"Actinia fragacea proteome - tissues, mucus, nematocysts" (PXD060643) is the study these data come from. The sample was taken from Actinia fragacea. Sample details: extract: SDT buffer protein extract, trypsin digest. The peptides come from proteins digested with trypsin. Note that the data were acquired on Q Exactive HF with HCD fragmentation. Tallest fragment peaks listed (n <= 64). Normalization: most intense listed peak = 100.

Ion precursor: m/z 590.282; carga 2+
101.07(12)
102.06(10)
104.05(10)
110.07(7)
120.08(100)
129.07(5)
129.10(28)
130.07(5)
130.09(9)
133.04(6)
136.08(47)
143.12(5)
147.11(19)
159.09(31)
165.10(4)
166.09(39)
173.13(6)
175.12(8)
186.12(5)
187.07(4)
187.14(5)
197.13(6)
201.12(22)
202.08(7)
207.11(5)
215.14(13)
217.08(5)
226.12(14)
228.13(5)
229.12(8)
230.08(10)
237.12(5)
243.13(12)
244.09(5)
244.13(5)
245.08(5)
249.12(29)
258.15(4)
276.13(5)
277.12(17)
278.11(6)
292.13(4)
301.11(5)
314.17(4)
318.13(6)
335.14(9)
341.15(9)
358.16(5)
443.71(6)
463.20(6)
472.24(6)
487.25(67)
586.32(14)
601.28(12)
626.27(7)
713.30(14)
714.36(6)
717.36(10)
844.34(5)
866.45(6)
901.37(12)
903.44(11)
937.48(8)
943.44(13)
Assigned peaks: y1 +F (166.09) | y2 +A (237.12) | b2 +DK (244.13) | b4 +LD (472.24) | b5 +E (601.28) | b6 +I (714.36) | b8 +ND (943.44) | b2-H2O (226.12) | internal-NDA (301.11) | internal-LDE (358.16) | imm. E (102.06) | imm. F (120.08)
Assignment: DKLDEINDAF
Probability correct: 0.99
Formula: C51H78N12O20 | Bonds covered: 6 of 9 | Protein match: Myosin-2 essential light chain-like (LOC116306524, A0A6P8J4P7) | Cleavage: one end was not made by the enzyme | Stretches of unproven order: D1-K2, L3-D4, N7-D8